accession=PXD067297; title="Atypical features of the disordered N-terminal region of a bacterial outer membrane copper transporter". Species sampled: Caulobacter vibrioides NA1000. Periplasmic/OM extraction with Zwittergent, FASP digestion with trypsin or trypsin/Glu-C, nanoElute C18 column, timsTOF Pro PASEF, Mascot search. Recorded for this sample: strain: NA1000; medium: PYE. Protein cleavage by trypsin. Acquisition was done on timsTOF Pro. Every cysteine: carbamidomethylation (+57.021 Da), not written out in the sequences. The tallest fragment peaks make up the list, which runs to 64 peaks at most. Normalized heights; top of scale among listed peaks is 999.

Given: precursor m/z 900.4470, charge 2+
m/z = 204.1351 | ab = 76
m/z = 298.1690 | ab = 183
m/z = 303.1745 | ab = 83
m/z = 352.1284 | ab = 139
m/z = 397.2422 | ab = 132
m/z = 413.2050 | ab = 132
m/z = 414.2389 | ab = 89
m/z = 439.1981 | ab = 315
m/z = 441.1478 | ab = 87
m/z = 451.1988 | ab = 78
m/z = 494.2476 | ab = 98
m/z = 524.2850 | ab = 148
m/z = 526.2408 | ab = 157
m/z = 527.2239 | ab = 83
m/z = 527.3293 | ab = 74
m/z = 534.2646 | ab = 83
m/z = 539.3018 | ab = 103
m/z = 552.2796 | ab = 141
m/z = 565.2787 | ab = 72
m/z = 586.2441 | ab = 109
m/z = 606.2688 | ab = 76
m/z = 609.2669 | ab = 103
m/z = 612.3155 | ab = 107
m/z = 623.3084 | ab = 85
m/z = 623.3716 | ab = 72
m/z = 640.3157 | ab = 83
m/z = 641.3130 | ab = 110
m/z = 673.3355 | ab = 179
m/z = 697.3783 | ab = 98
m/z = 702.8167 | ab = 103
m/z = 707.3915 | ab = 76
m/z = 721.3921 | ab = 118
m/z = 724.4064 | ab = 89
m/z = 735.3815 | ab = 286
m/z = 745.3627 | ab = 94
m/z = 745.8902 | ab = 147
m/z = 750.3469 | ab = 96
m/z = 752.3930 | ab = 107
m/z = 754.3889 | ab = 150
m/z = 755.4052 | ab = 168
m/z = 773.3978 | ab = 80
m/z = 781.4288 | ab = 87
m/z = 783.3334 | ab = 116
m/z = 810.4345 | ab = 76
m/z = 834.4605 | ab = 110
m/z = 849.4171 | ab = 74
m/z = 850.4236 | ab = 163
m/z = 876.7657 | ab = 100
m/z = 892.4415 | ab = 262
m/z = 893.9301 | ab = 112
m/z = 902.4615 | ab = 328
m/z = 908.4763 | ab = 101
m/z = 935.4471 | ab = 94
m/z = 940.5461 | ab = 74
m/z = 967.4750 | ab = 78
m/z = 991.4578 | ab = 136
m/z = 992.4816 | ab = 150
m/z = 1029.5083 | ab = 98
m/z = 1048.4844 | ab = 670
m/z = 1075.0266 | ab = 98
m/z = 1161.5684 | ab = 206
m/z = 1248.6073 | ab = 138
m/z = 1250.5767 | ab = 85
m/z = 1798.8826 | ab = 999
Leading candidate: FYQLSLGGSGAEDASIGK, probability 90%
Calculated mass: 1798.8737 Da; Precursor error: +3.2 ppm; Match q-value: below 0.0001; Organism: Caulobacter vibrioides; Cleavage: one end was not made by the enzyme; Stretches of unproven order: F1-Q3, G8-I16, G17-K18
Fragment assignments:
m/z = 204.1351 | ab = 76 | id = y2
m/z = 298.1690 | ab = 183 | id = n/a
m/z = 303.1745 | ab = 83 | id = n/a
m/z = 352.1284 | ab = 139 | id = n/a
m/z = 397.2422 | ab = 132 | id = n/a
m/z = 413.2050 | ab = 132 | id = n/a
m/z = 414.2389 | ab = 89 | id = n/a
m/z = 439.1981 | ab = 315 | id = b3
m/z = 441.1478 | ab = 87 | id = n/a
m/z = 451.1988 | ab = 78 | id = n/a
m/z = 494.2476 | ab = 98 | id = n/a
m/z = 524.2850 | ab = 148 | id = a4
m/z = 526.2408 | ab = 157 | id = n/a
m/z = 527.2239 | ab = 83 | id = n/a
m/z = 527.3293 | ab = 74 | id = n/a
m/z = 534.2646 | ab = 83 | id = b4-H2O
m/z = 539.3018 | ab = 103 | id = n/a
m/z = 552.2796 | ab = 141 | id = b4
m/z = 565.2787 | ab = 72 | id = n/a
m/z = 586.2441 | ab = 109 | id = n/a
m/z = 606.2688 | ab = 76 | id = n/a
m/z = 609.2669 | ab = 103 | id = n/a
m/z = 612.3155 | ab = 107 | id = n/a
m/z = 623.3084 | ab = 85 | id = n/a
m/z = 623.3716 | ab = 72 | id = n/a
m/z = 640.3157 | ab = 83 | id = n/a
m/z = 641.3130 | ab = 110 | id = n/a
m/z = 673.3355 | ab = 179 | id = n/a
m/z = 697.3783 | ab = 98 | id = n/a
m/z = 702.8167 | ab = 103 | id = n/a
m/z = 707.3915 | ab = 76 | id = n/a
m/z = 721.3921 | ab = 118 | id = n/a
m/z = 724.4064 | ab = 89 | id = n/a
m/z = 735.3815 | ab = 286 | id = b6-NH3
m/z = 745.3627 | ab = 94 | id = n/a
m/z = 745.8902 | ab = 147 | id = n/a
m/z = 750.3469 | ab = 96 | id = n/a
m/z = 752.3930 | ab = 107 | id = b6
m/z = 754.3889 | ab = 150 | id = n/a
m/z = 755.4052 | ab = 168 | id = n/a
m/z = 773.3978 | ab = 80 | id = n/a
m/z = 781.4288 | ab = 87 | id = n/a
m/z = 783.3334 | ab = 116 | id = n/a
m/z = 810.4345 | ab = 76 | id = n/a
m/z = 834.4605 | ab = 110 | id = n/a
m/z = 849.4171 | ab = 74 | id = b8-NH3
m/z = 850.4236 | ab = 163 | id = n/a
m/z = 876.7657 | ab = 100 | id = n/a
m/z = 892.4415 | ab = 262 | id = n/a
m/z = 893.9301 | ab = 112 | id = n/a
m/z = 902.4615 | ab = 328 | id = n/a
m/z = 908.4763 | ab = 101 | id = n/a
m/z = 935.4471 | ab = 94 | id = b9-H2O
m/z = 940.5461 | ab = 74 | id = n/a
m/z = 967.4750 | ab = 78 | id = n/a
m/z = 991.4578 | ab = 136 | id = y11
m/z = 992.4816 | ab = 150 | id = b10-H2O
m/z = 1029.5083 | ab = 98 | id = n/a
m/z = 1048.4844 | ab = 670 | id = y12
m/z = 1075.0266 | ab = 98 | id = n/a
m/z = 1161.5684 | ab = 206 | id = y13
m/z = 1248.6073 | ab = 138 | id = y14
m/z = 1250.5767 | ab = 85 | id = n/a
m/z = 1798.8826 | ab = 999 | id = n/a